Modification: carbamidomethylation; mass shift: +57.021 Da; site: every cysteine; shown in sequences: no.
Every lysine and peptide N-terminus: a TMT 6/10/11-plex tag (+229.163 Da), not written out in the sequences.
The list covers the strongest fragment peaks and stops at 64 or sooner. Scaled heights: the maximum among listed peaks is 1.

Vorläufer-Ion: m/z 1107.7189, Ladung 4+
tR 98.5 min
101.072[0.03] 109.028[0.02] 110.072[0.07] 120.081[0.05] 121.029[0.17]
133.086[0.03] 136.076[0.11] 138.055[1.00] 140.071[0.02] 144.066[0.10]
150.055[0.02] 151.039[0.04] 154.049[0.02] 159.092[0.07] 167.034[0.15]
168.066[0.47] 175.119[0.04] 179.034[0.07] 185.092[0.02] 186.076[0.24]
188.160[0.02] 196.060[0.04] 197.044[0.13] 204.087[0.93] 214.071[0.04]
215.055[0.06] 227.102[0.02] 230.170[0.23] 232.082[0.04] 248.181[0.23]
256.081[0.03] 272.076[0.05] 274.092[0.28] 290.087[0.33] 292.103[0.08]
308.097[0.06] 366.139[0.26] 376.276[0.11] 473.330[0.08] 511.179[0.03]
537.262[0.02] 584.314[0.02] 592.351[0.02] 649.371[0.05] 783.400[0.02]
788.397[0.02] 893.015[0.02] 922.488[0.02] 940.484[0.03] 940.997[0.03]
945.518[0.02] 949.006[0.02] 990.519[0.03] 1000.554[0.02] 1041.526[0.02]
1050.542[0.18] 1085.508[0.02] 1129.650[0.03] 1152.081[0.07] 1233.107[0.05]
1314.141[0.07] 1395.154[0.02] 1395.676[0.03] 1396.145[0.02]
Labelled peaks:
138.055,ox HexNAc fragment
144.066,ox HexNAc fragment
168.066,ox HexNAc-2H2O
186.076,ox HexNAc-H2O
204.087,ox HexNAc
230.170,whole tag
274.092,ox NeuAc-H2O
292.103,ox NeuAc
366.139,ox HexHexNAc
376.276,y1
592.351,y3
649.371,y4
922.488,y6
949.006,Y0²⁺
1050.542,Y1²⁺
1152.081,Y2²⁺
1233.107,Y3²⁺
1314.141,Y4²⁺
1395.154,Y5²⁺
Sequences that fit:
1. NSSLCALCIGSEK carrying about 2530 Da of N-glycan of unsettled composition, taking the precursor as the M+1 isotope peak (confidence 0.90)
Precursor neutral mass: 4426.846 Da

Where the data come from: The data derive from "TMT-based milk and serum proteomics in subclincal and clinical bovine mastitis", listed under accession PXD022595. Sampled organism(s): Bos taurus. Experimental condition: material: serum. Digested with trypsin. The experiment used Q Exactive as its mass spectrometer.